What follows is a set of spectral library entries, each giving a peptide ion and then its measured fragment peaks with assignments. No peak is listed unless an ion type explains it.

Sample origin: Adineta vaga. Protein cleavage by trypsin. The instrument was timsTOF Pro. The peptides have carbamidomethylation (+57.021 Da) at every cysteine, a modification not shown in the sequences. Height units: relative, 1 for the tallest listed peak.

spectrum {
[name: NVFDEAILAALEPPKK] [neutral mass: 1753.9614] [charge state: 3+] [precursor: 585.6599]
Ion m/z,relative abundance,annotation
1541.862,0.20,y14
966.599,0.54,y9
853.516,1.00,y8
789.378,0.28,b7
782.474,0.51,y7
772.354,0.09,b7-NH3
761.385,0.07,a7
711.435,0.22,y6
676.301,0.33,b6
659.262,0.05,b6-NH3
658.290,0.04,b6-H2O
605.266,0.05,b5
598.355,0.46,y5
588.234,0.11,b5-NH3
580.350,0.13,y5-H2O
469.315,0.70,y4
463.182,0.09,int FDEA
429.201,0.14,int DEAI
361.189,0.04,b3
257.197,0.05,y2-H2O
}
Certainty: confident, 99%

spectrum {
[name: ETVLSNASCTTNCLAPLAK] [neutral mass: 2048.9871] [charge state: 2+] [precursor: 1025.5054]
Ion m/z,relative abundance,annotation
2049.999,1.00,precursor
1819.904,0.07,y17
1720.836,0.18,y16
1702.814,0.03,y16-H2O
1622.724,0.02,b15
1607.755,0.16,y15
1520.720,0.02,y14
1406.673,0.05,y13
1335.643,0.04,y12
1248.605,0.11,y11
1088.574,0.10,y10
987.536,0.06,y9
962.430,0.03,b9
944.416,0.03,b9-H2O
886.480,0.08,y8
802.394,0.07,b8
784.380,0.07,b8-H2O
772.441,0.08,y7
715.360,0.10,b7
697.355,0.06,b7-H2O
644.326,0.05,b6
626.315,0.03,b6-H2O
612.406,0.03,y6
530.285,0.06,b5
512.270,0.05,b5-H2O
499.325,0.15,y5
443.252,0.10,b4
428.288,0.38,y4
425.242,0.02,b4-H2O
415.258,0.03,a4
330.166,0.10,b3
312.156,0.07,b3-H2O
}
Certainty: confident, 99%

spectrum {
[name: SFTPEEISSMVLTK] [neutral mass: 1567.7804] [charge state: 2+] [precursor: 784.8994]
Ion m/z,relative abundance,annotation
1334.686,0.37,y12
1316.677,0.17,y12-H2O
1233.640,1.00,y11
1215.625,0.03,y11-H2O
1136.583,0.07,y10
1007.540,0.04,y9
878.504,0.09,y8
873.402,0.03,b8-H2O
776.397,0.23,precursor-NH3 2+
765.418,0.18,y7
691.283,0.03,b6
678.389,0.04,y6
591.351,0.02,y5
469.233,0.02,int PEEI
336.158,0.02,b3
318.146,0.03,b3-H2O
}
Certainty: confident, 99%

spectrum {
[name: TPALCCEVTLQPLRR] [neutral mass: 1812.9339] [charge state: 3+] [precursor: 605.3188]
Ion m/z,relative abundance,annotation
1813.949,0.38,precursor
1712.899,1.00,y14
1615.839,0.75,y13
1598.832,0.04,y13-NH3
1544.801,0.54,y12
1431.723,0.57,y11
1414.696,0.09,y11-NH3
1094.629,0.02,y9-NH3
866.524,0.08,y7-NH3
669.419,0.02,y5
652.397,0.02,y5-NH3
636.352,0.12,y10 2+
599.321,0.03,precursor-H2O 3+
541.361,0.09,y4
524.330,0.08,y4-NH3
515.611,0.02,y12 3+
491.813,0.06,y8 2+
391.756,0.03,y6 2+
270.144,0.09,b3
199.107,0.02,b2
}
Certainty: confident, 99%

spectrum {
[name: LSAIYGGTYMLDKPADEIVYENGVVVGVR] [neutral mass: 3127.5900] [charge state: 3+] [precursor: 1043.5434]
Ion m/z,relative abundance,annotation
2744.370,1.00,y25
2581.296,0.99,y24
2524.277,0.50,y23
2201.095,0.14,b20
1364.190,0.07,y25-NH3 2+
1190.646,0.14,y11
1091.583,0.56,y10
1057.495,0.11,b10
1036.566,0.14,y19 2+
980.009,0.15,y18 2+
928.521,0.31,y9
926.463,0.11,b9
799.485,0.69,y8
745.390,0.08,b8-H2O
685.432,0.09,y7
662.356,0.09,b7
548.304,0.24,b5
529.353,0.10,y5
520.311,0.19,a5
331.206,0.07,y3
272.159,0.21,b3
254.152,0.13,b3-H2O
245.130,0.08,int ML
}
Certainty: confident, 99%